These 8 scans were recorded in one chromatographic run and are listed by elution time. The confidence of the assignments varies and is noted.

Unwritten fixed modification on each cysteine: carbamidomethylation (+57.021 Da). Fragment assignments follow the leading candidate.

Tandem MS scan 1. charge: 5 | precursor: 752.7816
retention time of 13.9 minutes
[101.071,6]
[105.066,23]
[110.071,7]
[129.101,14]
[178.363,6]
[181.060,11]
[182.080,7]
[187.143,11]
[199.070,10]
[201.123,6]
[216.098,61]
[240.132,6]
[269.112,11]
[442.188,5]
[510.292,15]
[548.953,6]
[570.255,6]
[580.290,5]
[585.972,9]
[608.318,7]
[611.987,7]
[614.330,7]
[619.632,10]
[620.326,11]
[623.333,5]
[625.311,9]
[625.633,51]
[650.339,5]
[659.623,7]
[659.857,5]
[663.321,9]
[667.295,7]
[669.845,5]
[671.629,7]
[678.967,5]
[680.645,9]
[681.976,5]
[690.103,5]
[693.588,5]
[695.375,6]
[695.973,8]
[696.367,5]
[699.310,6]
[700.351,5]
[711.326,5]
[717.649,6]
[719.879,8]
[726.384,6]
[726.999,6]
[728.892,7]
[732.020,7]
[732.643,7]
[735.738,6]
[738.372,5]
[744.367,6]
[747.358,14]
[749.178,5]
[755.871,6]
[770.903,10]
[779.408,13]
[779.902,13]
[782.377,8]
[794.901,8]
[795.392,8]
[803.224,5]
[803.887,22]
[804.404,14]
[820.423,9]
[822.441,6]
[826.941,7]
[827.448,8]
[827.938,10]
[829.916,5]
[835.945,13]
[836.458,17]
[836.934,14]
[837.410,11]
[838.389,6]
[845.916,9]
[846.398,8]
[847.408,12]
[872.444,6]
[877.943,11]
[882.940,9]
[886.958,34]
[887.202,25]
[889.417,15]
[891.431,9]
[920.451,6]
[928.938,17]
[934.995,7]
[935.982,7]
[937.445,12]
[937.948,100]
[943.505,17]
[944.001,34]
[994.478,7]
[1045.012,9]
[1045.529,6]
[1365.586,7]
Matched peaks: 182.080 y(1)+; 269.112 y(2)+; 510.292 y(4)+; 625.311 y(5)+; 696.367 y(6)+; 845.916 y(14)++; 889.417 y(15)++; 937.948 y(16)++; 625.633 y(16)+++; 994.478 y(17)++; 663.321 y(17)+++; 1045.012 y(18)++; 216.098 b(2)+; 779.902 b(14)++; 886.958 b(16)++; 943.505 b(17)++; 580.290 y(10)-NH3++; 928.938 y(16)-H2O++; 199.070 b(2)-NH3+; 770.903 b(14)-H2O++; 827.448 b(15)-H2O++; 827.938 b(15)-NH3++; 877.943 b(16)-H2O++; 934.995 b(17)-NH3++; 749.178 precursor-H2O^5; 201.123 internal-IS; 570.255 internal-PSQEQ; 101.071 Q immonium; 110.071 H immonium; 944.001 b(17)++ M+1
Candidate: SQTEEKAQGKSQKQITIPSQEQEHSQKAN[Deamidated]KISY
Conf.: tentative, 45%
Could also be: SQTEEKAQGKSQKQITIPSQEQEHSQ[Deamidated]KANKISY - doubtful, 15%; SQTEEKAQGKSQKQITIPSQEQ[Deamidated]EHSQKANKISY - doubtful, 15%; SQTEEKAQGKSQKQITIPSQ[Deamidated]EQEHSQKANKISY - doubtful, 15%
Too few site-determining ions to place the modification firmly.

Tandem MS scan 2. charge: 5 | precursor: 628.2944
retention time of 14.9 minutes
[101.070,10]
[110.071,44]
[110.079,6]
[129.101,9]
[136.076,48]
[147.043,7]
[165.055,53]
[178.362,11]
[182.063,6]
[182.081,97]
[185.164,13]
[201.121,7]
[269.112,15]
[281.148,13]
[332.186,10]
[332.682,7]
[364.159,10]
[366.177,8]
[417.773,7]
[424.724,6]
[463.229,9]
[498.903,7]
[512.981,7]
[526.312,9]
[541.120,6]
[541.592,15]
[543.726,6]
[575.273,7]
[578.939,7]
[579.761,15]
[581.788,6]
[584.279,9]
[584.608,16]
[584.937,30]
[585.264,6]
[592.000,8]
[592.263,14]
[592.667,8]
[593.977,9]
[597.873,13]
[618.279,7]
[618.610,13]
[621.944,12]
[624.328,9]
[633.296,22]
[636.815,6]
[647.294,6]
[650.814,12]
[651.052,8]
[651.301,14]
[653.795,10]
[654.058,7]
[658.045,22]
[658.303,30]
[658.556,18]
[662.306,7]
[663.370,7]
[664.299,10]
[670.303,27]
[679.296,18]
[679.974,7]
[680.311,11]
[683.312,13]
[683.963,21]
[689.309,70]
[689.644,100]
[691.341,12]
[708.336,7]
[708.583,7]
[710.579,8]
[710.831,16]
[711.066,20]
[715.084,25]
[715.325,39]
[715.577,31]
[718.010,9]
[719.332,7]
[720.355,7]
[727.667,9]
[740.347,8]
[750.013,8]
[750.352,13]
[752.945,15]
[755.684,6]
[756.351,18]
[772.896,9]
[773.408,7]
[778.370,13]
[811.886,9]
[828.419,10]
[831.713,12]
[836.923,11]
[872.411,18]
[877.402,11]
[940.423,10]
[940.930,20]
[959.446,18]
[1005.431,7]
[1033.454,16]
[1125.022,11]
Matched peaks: 182.081 y(1)+; 281.148 y(2)+; 872.411 y(7)+; 959.446 y(8)+; 526.312 b(4)+; 663.370 b(5)+; 332.186 b(5)++; 424.724 b(7)++; 650.814 b(11)++; 719.332 b(12)++; 498.903 b(13)+++; 811.886 b(14)++; 541.592 b(14)+++; 584.608 b(15)+++; 940.930 b(16)++; 670.303 b(17)+++; 1033.454 b(18)++; 689.309 b(18)+++; 710.831 b(12)-NH3++; 1125.022 b(20)-NH3++; 364.159 internal-PEH; 366.177 internal-EHV; 463.229 internal-PEHV; 691.341 internal-PEHVEV; 101.070 Q immonium; 110.071 H immonium; 136.076 Y immonium; 584.937 b(15)+++ M+1; 689.644 b(18)+++ M+1
Candidate: RQQLHGQEQ[Deamidated]GHHGQEEQGLSPEHVEVY
Conf.: tentative, 60%
Could also be: RQQLHGQEQGHHGQ[Deamidated]EEQGLSPEHVEVY - doubtful, 15%; RQQLHGQ[Deamidated]EQGHHGQEEQGLSPEHVEVY - doubtful, 10%
Too few site-determining ions to place the modification firmly.

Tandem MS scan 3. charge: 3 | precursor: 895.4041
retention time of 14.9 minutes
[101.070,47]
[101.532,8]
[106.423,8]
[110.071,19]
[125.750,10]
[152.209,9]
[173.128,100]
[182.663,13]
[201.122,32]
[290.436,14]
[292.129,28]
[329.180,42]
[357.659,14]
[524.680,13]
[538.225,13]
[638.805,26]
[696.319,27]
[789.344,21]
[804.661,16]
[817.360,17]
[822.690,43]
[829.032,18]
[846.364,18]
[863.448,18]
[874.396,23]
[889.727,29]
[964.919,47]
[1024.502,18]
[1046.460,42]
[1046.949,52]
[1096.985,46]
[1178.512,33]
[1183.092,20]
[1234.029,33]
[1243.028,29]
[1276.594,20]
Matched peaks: 1024.502 y(8)+; 1276.594 y(10)+; 638.805 y(10)++; 696.319 y(11)++; 789.344 y(13)++; 964.919 y(16)++; 1046.460 y(17)++; 1096.985 y(18)++; 1178.512 y(19)++; 201.122 b(2)+; 329.180 b(3)+; 292.129 y(2)-H2O+; 1234.029 y(20)-NH3++; 173.128 a(2)+; 889.727 precursor-NH3+++; 101.070 Q immonium; 110.071 H immonium
Candidate: SIQYTYHVDAN[Deamidated]DHDQSRKSQQY
Conf.: fairly confident, 85%

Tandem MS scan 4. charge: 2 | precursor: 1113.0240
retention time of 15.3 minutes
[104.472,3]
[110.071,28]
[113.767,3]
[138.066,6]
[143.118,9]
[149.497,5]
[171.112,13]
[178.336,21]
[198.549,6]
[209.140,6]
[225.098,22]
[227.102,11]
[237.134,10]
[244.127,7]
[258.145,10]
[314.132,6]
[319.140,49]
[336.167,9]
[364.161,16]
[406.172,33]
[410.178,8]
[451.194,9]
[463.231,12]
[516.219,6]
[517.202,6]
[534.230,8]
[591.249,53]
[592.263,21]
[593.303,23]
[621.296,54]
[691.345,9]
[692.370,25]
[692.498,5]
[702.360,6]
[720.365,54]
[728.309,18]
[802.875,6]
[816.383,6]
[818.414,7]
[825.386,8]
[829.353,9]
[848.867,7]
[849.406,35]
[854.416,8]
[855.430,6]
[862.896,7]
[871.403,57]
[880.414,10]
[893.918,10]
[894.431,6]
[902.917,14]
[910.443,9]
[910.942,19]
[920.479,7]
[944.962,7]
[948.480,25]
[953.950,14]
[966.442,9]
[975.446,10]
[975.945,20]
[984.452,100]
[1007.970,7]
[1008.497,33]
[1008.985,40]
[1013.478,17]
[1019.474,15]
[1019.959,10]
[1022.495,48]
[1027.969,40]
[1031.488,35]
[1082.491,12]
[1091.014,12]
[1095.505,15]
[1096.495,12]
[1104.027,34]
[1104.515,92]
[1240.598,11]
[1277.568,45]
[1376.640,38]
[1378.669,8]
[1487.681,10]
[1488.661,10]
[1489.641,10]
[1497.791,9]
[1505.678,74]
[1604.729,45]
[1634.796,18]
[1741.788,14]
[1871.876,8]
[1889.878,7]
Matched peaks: 319.140 y(2)+; 406.172 y(3)+; 534.230 y(4)+; 591.249 y(5)+; 728.309 y(6)+; 829.353 y(7)+; 1277.568 y(10)+; 1376.640 y(11)+; 1505.678 y(12)+; 1604.729 y(13)+; 802.875 y(13)++; 1741.788 y(14)+; 871.403 y(14)++; 984.452 y(16)++; 1027.969 y(17)++; 171.112 b(2)+; 258.145 b(3)+; 621.296 b(6)+; 720.365 b(7)+; 849.406 b(8)+; 948.480 b(9)+; 1240.598 b(11)+; 1634.796 b(14)+; 910.443 b(16)++; 953.950 b(17)++; 1022.495 b(18)++; 516.219 y(4)-H2O+; 517.202 y(4)-NH3+; 1096.495 y(9)-H2O+; 1487.681 y(12)-H2O+; 1488.661 y(12)-NH3+; 862.896 y(14)-NH3++; 975.446 y(16)-H2O++; 975.945 y(16)-NH3++; 1019.474 y(17)-NH3++; 702.360 b(7)-H2O+; 1378.669 b(12)-H2O+; 1889.878 b(17)-NH3+; 944.962 b(17)-H2O++; 1013.478 b(18)-H2O++; 143.118 a(2)+; 593.303 a(6)+; 692.370 a(7)+; 920.479 a(9)+; 1104.027 precursor-H2O++; 1104.515 precursor-NH3++; 209.140 internal-HV-CO; 225.098 internal-SH; 227.102 internal-PE; 237.134 internal-HV; 314.132 internal-SPE; 364.161 internal-PEH; 410.178 internal-HGQS; 451.194 internal-SPEH; 463.231 internal-PEHV; 110.071 H immonium
Candidate: GLSPEHVEVYERTHGQSHY
Conf.: confident, 99%

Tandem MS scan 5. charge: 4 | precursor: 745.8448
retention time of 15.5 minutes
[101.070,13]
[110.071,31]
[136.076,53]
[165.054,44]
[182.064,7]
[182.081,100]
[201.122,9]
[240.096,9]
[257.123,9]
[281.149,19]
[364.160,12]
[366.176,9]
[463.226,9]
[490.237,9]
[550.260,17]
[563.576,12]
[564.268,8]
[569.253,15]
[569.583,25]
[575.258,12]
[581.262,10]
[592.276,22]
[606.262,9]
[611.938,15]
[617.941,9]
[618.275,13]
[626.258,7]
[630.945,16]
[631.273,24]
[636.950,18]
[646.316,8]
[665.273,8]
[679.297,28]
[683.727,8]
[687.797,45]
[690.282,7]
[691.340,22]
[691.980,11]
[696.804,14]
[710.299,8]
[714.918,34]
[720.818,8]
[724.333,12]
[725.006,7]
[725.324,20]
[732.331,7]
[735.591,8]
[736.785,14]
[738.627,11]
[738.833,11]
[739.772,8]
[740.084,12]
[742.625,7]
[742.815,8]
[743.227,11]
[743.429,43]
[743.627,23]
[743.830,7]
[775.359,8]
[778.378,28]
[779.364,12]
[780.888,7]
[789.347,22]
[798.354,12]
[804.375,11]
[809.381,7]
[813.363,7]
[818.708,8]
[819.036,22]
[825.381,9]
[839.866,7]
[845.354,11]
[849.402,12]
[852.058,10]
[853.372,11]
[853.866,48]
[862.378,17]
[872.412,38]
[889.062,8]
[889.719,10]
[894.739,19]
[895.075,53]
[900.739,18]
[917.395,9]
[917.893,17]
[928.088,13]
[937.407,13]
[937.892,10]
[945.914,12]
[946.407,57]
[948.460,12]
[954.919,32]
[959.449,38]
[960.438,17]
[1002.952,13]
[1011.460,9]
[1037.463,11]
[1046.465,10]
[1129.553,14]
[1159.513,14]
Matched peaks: 182.081 y(1)+; 281.149 y(2)+; 646.316 y(5)+; 775.359 y(6)+; 872.412 y(7)+; 959.449 y(8)+; 1129.553 y(10)+; 825.381 y(22)+++; 257.123 b(2)+; 862.378 b(15)++; 575.258 b(15)+++; 617.941 b(16)+++; 954.919 b(17)++; 636.950 b(17)+++; 1011.460 b(18)++; 900.739 b(24)+++; 813.363 y(14)-H2O++; 240.096 b(2)-NH3+; 490.237 b(4)-NH3+; 724.333 b(13)-H2O++; 789.347 b(14)-NH3++; 853.372 b(15)-H2O++; 853.866 b(15)-NH3++; 917.395 b(16)-H2O++; 917.893 b(16)-NH3++; 945.914 b(17)-H2O++; 946.407 b(17)-NH3++; 1002.952 b(18)-NH3++; 1046.465 b(19)-NH3++; 1159.513 b(21)-NH3++; 101.070 a(1)+; 201.122 internal-LS; 364.160 internal-PEH; 366.176 internal-EHV; 463.226 internal-PEHV; 592.276 internal-PEHVE; 691.340 internal-PEHVEV; 110.071 H immonium; 136.076 Y immonium; 618.275 b(16)+++ M+1
Candidate: QQLHGQEQGHHGQEEQGLSPEHVEVY
Conf.: fairly confident, 90%

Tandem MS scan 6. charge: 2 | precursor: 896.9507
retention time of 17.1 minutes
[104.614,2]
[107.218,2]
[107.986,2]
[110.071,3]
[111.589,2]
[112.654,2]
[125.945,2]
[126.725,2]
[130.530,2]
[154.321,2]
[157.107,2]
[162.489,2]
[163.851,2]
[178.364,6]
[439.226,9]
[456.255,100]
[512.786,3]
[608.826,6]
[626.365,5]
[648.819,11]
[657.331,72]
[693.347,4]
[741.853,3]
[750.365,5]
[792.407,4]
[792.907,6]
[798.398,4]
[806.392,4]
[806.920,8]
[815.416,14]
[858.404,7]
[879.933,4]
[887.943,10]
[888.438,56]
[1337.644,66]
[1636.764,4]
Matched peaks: 1337.644 y(12)+; 456.255 b(4)+; 626.365 b(6)+; 512.786 b(9)++; 657.331 b(12)++; 439.226 b(4)-NH3+; 648.819 b(12)-NH3++; 887.943 precursor-H2O++; 888.438 precursor-NH3++
Candidate: RAIDGINQRSSDANLY
Conf.: fairly confident, 90%

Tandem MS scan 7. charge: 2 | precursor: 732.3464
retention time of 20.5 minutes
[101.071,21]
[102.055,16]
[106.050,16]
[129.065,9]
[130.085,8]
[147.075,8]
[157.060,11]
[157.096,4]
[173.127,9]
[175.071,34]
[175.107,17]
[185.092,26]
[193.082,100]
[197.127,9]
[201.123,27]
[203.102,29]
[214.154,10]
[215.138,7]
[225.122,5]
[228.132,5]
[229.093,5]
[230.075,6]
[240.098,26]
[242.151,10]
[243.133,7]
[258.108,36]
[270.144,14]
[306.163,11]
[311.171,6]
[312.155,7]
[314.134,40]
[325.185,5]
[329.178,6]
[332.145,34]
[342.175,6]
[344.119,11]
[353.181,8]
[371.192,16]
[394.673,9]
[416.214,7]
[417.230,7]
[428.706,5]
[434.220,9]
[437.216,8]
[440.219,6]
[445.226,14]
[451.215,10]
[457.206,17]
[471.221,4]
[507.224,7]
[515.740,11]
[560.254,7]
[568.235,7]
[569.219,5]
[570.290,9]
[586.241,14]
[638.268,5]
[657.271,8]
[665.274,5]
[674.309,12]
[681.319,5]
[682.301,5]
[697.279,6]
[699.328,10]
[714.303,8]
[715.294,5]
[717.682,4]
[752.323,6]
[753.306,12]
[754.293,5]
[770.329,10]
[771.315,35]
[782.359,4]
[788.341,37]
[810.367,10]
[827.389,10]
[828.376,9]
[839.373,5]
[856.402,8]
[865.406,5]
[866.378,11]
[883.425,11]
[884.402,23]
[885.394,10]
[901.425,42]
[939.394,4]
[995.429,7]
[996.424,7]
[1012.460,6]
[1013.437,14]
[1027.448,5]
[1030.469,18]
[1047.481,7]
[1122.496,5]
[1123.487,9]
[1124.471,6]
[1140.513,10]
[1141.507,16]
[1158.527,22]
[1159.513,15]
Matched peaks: 106.050 y(1)+; 193.082 y(2)+; 306.163 y(3)+; 434.220 y(4)+; 203.102 b(2)+; 332.145 b(3)+; 445.226 b(4)+; 560.254 b(5)+; 788.341 b(7)+; 901.425 b(8)+; 1030.469 b(9)+; 1158.527 b(10)+; 175.071 y(2)-H2O+; 416.214 y(4)-H2O+; 185.092 b(2)-H2O+; 314.134 b(3)-H2O+; 657.271 b(6)-NH3+; 770.329 b(7)-H2O+; 771.315 b(7)-NH3+; 884.402 b(8)-NH3+; 1012.460 b(9)-H2O+; 1013.437 b(9)-NH3+; 1140.513 b(10)-H2O+; 1141.507 b(10)-NH3+; 175.107 a(2)+; 417.230 a(4)+; 173.127 internal-IS-CO; 201.123 internal-IS; 214.154 internal-QI-CO; 215.138 internal-EI-CO; 225.122 internal-EI-H2O; 228.132 internal-NI; 229.093 internal-NN; 230.075 internal-DN; 240.098 internal-EQ-H2O; 242.151 internal-QI; 243.133 internal-EI; 258.108 internal-EQ; 342.175 internal-NNI; 344.119 internal-DNN; 353.181 internal-IEQ-H2O; 371.192 internal-IEQ; 457.206 internal-IDNN; 471.221 internal-NNIE; 101.071 Q immonium; 102.055 E immonium
Candidate: TTEIDNNIEQISS
Conf.: confident, 99%

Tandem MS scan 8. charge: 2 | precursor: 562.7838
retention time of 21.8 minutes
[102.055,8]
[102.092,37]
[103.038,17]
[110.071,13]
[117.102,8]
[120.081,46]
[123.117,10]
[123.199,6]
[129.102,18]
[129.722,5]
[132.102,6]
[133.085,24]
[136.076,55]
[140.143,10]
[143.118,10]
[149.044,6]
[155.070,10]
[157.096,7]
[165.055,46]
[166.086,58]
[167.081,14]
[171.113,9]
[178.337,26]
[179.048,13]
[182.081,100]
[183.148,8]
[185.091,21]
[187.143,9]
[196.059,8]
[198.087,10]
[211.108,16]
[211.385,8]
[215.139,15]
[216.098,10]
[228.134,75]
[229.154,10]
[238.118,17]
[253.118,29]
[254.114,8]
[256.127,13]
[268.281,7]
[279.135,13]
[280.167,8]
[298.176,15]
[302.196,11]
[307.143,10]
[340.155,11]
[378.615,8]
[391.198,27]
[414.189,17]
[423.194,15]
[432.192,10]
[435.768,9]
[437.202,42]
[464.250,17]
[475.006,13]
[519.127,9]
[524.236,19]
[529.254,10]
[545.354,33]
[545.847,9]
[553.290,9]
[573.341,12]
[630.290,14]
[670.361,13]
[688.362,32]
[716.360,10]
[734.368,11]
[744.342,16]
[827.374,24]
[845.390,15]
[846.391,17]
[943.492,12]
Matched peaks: 182.081 y(1)+; 253.118 y(2)+; 340.155 y(3)+; 437.202 y(4)+; 524.236 y(5)+; 734.368 y(7)+; 228.134 b(2)+; 391.198 b(3)+; 688.362 b(6)+; 943.492 b(9)+; 716.360 y(7)-H2O+; 211.108 b(2)-NH3+; 670.361 b(6)-H2O+; 238.118 internal-PSA-H2O; 256.127 internal-PSA; 280.167 internal-PLS-H2O; 298.176 internal-PLS; 136.076 Y immonium
Candidate: VQYPLSPSAY
Conf.: confident, 99%

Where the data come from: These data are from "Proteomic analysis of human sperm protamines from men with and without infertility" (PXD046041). The biological material was derived from Homo sapiens. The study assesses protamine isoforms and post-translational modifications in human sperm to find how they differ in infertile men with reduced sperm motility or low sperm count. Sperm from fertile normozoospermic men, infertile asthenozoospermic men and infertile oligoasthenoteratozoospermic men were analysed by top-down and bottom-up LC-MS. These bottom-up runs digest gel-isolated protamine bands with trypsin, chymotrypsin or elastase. Conditions of this sample: material: sperm; extract: acid-extracted protamines, gel bands of protamine 1 and 2. The enzyme used for digestion was chymotrypsin. Acquisition instrument: Orbitrap Fusion Lumos.